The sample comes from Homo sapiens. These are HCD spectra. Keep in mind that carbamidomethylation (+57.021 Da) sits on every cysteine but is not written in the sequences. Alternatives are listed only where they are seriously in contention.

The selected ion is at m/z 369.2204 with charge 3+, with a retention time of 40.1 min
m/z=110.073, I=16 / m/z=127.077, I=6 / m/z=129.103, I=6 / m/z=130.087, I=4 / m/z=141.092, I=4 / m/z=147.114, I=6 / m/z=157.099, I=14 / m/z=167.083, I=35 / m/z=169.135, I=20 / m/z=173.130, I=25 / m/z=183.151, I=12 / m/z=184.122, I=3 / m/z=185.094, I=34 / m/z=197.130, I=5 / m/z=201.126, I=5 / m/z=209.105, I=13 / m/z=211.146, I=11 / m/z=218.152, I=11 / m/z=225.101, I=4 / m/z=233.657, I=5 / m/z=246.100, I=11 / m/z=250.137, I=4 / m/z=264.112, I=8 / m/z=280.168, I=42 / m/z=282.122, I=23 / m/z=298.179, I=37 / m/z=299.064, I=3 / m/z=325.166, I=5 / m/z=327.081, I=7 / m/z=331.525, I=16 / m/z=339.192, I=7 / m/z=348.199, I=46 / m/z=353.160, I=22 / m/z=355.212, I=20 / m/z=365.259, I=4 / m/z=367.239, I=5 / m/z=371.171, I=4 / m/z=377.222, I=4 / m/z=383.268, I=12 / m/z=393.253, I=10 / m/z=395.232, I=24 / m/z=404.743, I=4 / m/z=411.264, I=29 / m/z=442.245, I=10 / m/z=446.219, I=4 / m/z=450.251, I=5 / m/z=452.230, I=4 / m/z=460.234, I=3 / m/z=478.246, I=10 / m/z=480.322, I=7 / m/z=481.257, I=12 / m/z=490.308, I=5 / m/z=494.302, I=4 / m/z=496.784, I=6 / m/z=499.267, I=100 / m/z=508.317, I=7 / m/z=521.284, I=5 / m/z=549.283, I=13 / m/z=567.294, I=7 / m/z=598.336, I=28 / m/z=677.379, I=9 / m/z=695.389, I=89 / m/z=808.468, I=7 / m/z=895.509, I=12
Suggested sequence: LPSLPVGSHAK [secure]
Modified residues: none
Theoretical neutral mass: 1104.6291 Da
Protein: Gastric inhibitory polypeptide (GIP, P09681)
Taxon: Homo sapiens
Fragment matches:
m/z=110.073, I=16 [H immonium] / m/z=127.077, I=6 [none] / m/z=129.103, I=6 [y1-H2O] / m/z=130.087, I=4 [y1-NH3] / m/z=141.092, I=4 [none] / m/z=147.114, I=6 [y1] / m/z=157.099, I=14 [internal-VG] / m/z=167.083, I=35 [internal-PS-H2O] / m/z=169.135, I=20 [internal-PV-CO] / m/z=173.130, I=25 [none] / m/z=183.151, I=12 [a2] / m/z=184.122, I=3 [none] / m/z=185.094, I=34 [internal-PS] / m/z=197.130, I=5 [internal-PV] / m/z=201.126, I=5 [y2-NH3] / m/z=209.105, I=13 [internal-HA] / m/z=211.146, I=11 [b2] / m/z=218.152, I=11 [y2] / m/z=225.101, I=4 [internal-SH] / m/z=233.657, I=5 [none] / m/z=246.100, I=11 [none] / m/z=250.137, I=4 [y5(2+)] / m/z=264.112, I=8 [internal-GSH-H2O] / m/z=280.168, I=42 [b3-H2O] / m/z=282.122, I=23 [internal-GSH] / m/z=298.179, I=37 [b3] / m/z=299.064, I=3 [none] / m/z=325.166, I=5 [none] / m/z=327.081, I=7 [none] / m/z=331.525, I=16 [y10(3+)] / m/z=339.192, I=7 [y7-H2O(2+)] / m/z=348.199, I=46 [y7(2+)] / m/z=353.160, I=22 [internal-GSHA] / m/z=355.212, I=20 [y3] / m/z=365.259, I=4 [none] / m/z=367.239, I=5 [internal-LPVG] / m/z=371.171, I=4 [none] / m/z=377.222, I=4 [none] / m/z=383.268, I=12 [a4] / m/z=393.253, I=10 [b4-H2O] / m/z=395.232, I=24 [internal-PSLP] / m/z=404.743, I=4 [y8(2+)] / m/z=411.264, I=29 [b4] / m/z=442.245, I=10 [y4] / m/z=446.219, I=4 [none] / m/z=450.251, I=5 [none] / m/z=452.230, I=4 [none] / m/z=460.234, I=3 [none] / m/z=478.246, I=10 [internal-PVGSH] / m/z=480.322, I=7 [a5] / m/z=481.257, I=12 [y5-H2O] / m/z=490.308, I=5 [b5-H2O] / m/z=494.302, I=4 [internal-PSLPV] / m/z=496.784, I=6 [y10(2+)] / m/z=499.267, I=100 [y5] / m/z=508.317, I=7 [b5] / m/z=521.284, I=5 [none] / m/z=549.283, I=13 [internal-PVGSHA] / m/z=567.294, I=7 [none] / m/z=598.336, I=28 [y6] / m/z=677.379, I=9 [y7-H2O] / m/z=695.389, I=89 [y7] / m/z=808.468, I=7 [y8] / m/z=895.509, I=12 [y9]